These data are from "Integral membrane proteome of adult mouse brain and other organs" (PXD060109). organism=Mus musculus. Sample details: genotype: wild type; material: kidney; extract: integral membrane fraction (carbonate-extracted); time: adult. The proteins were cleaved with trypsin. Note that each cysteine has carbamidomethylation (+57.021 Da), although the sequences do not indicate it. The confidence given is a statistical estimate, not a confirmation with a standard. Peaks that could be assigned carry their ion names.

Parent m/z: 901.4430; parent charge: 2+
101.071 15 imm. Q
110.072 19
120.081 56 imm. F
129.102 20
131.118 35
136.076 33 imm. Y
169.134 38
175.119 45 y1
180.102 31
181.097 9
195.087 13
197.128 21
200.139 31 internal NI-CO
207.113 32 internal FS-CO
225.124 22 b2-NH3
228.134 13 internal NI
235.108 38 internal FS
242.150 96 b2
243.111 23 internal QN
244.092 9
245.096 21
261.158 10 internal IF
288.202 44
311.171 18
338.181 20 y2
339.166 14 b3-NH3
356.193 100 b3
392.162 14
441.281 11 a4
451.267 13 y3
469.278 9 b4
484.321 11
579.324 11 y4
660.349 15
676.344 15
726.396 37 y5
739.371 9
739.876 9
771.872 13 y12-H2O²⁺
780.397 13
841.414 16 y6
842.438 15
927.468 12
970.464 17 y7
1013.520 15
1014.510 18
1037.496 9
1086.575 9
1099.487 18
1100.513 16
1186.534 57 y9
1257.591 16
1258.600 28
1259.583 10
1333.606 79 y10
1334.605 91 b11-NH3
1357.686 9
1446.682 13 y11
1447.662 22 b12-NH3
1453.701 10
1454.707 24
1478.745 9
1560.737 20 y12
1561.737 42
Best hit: IQNIFSEEDFQLYR (firm)
Modifications: none
Monoisotopic mass: 1800.8683 Da
Precursor mass error: +1.8 ppm
Share of listed intensity explained: 61%
Cleavages seen: 11 of 13
Source protein: 2-oxoglutarate and iron-dependent oxygenase domain-containing protein 3 (Ogfod3, Q9D136)
Protein positions: 165-178
Organism: Mus musculus
Neutral mass: 1800.871 Da
Residues the ladder does not order: I1-Q2, S6-E7